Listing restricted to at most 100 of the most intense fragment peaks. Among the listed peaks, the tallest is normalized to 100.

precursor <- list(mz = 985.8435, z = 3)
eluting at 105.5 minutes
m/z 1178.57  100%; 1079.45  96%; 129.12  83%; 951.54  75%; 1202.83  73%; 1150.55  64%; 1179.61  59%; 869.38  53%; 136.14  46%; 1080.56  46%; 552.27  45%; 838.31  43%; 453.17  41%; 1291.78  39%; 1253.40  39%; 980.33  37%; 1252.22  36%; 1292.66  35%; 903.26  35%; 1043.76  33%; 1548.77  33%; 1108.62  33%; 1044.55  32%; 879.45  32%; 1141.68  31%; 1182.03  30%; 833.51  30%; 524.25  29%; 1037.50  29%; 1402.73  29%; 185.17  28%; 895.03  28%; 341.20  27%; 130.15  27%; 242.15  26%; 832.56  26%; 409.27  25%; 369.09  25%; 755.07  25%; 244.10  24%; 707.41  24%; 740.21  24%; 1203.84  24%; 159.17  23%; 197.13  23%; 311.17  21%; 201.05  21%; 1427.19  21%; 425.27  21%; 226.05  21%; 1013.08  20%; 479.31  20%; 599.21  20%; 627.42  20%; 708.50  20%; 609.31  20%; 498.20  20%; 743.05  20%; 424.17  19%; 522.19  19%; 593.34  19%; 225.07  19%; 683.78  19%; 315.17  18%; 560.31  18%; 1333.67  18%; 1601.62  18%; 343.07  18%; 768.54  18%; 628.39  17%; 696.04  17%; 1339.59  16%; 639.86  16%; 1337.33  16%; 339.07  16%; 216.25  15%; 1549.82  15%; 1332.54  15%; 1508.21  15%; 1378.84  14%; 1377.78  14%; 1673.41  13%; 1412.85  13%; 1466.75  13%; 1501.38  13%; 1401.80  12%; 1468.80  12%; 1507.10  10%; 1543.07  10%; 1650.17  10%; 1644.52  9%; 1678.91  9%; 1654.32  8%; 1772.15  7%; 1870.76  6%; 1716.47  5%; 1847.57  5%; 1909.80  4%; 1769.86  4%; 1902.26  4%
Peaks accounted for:
  409.27 y3
  522.19 y4
  593.34 y5
  707.41 y6
  838.31 y7
  951.54 y8
  1079.45 y9
  1178.57 y10
  1291.78 y11
  1548.77 y13
  903.26 y15++
  1043.76 y18++
  1108.62 y19++
  1202.83 y21++
  1252.22 y22++
  201.05 b2
  453.17 b4
  552.27 b5
  609.31 b6
  740.21 b7
  869.38 b8
  1037.50 b10
  1150.55 b11
  639.86 b12++
  1182.03 b21++
  244.10 y2-H2O
  1401.80 y12-H2O
  1402.73 y12-NH3
  1412.85 y25-H2O++
  524.25 a5
  1080.56 y9 isotope
  1179.61 y10 isotope
  1292.66 y11 isotope
  1549.82 y13 isotope
Peptide candidates:
1) LSDHVGMEPALKEEQIVQLMNAIFSR (99%)
Mods: none
Calculated mass: 2954.4994 Da
Cleavages seen: 19 of 25
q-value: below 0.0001
Protein match: Dolichyl-diphosphooligosaccharide--protein glycosyltransferase subunit 2 (rpn2.L, A0A8J0U5P7)
Location: 224-249
Organism: Xenopus laevis
Residues the ladder does not order: L1-S2, D3-H4, P9-A10, E14-Q15, F24-R26

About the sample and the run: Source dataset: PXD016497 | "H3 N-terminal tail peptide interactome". The sample was obtained from Xenopus laevis. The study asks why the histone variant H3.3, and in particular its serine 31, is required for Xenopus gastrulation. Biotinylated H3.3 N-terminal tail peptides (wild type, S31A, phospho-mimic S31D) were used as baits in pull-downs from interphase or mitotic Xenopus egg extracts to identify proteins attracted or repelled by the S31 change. Digestion of the proteins employed trypsin. Instrument and fragmentation method: Orbitrap Fusion, HCD. MS2 resolution: low (0.5 m/z tolerance).